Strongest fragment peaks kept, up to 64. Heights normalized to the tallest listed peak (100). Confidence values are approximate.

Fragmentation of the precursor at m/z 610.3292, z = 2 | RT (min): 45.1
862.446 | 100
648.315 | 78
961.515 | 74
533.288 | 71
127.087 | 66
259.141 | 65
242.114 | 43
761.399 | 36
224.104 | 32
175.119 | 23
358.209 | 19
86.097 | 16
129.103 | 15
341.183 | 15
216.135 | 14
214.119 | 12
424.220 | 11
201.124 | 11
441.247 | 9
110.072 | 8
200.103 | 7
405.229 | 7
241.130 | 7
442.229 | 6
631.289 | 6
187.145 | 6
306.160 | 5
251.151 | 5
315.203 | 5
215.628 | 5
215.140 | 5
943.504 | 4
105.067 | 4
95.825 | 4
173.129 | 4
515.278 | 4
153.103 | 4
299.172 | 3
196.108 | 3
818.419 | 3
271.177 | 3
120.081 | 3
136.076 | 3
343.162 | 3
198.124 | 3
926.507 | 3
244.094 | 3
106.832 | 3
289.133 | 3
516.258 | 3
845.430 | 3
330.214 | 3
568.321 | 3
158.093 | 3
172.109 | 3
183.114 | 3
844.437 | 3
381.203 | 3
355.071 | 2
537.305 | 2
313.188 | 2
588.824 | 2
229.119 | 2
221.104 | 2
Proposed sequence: SK(carb)VTIDQVMR (90%)
Formula: C50H90N16O17S | Monoisotopic mass: 1218.6391 Da | Precursor error: +3.9 ppm | Observed mass: 1218.644 Da
Identified fragments: y1 at 175.119; y2 at 306.160; y3 at 405.229; y4 at 533.288; y5 at 648.315; y6 at 761.399; y6²⁺ at 381.203; y7 at 862.446; y8 at 961.515; b2 at 259.141; b3 at 358.209; y1-NH3 at 158.093; y2-NH3 at 289.133; y4-H2O at 515.278; y4-NH3 at 516.258; y5-NH3 at 631.289; y7-H2O at 844.437; y8-H2O at 943.504; b2-H2O at 241.130; b2-NH3 at 242.114; b3-NH3 at 341.183; b4-H2O at 441.247; b4-NH3 at 442.229; a3 at 330.214; int. VT-CO at 173.129; int. VT-H2O at 183.114; int. TI-CO at 187.145; int. VT at 201.124; int. TI at 215.140; int. ID at 229.119; int. DQ at 244.094; int. K(carb)V at 271.177; int. DQV at 343.162; Imm-L/I at 86.097

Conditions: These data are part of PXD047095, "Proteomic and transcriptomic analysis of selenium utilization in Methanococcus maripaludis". The material is from Methanococcus maripaludis. The protease used was trypsin. The mass spectrometer used was Q Exactive, with HCD as the fragmentation method.